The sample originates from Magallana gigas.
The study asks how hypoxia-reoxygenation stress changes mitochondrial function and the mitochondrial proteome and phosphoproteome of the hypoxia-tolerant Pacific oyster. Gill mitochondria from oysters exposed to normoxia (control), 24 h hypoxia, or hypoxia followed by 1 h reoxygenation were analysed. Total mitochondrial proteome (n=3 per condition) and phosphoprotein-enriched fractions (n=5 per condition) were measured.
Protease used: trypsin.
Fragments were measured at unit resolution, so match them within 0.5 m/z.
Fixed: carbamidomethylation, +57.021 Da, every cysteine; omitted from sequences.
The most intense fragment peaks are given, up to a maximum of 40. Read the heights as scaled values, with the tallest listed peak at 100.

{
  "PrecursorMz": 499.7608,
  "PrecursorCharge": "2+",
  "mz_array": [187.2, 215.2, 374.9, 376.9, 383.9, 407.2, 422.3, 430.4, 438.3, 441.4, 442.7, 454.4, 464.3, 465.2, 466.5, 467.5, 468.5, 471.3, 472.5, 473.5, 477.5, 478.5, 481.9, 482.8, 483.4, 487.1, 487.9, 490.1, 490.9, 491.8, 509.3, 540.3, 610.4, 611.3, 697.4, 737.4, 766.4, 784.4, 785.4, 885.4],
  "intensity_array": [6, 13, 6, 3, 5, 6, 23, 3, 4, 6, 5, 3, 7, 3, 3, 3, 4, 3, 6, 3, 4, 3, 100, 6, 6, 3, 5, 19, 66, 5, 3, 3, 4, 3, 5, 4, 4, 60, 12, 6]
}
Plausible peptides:
#1 ITSSTAYQK [very high, 99%]
Mods: none
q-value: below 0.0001
Assigned peaks:
* 187.2 = a2
* 215.2 = b2
* 438.3 = y3
* 490.1 = b5
* 490.9 = parent-18(2+)
* 509.3 = y4
* 610.4 = y5
* 697.4 = y6
* 766.4 = y7-18
* 784.4 = y7
* 785.4 = y7 iso1
* 885.4 = y8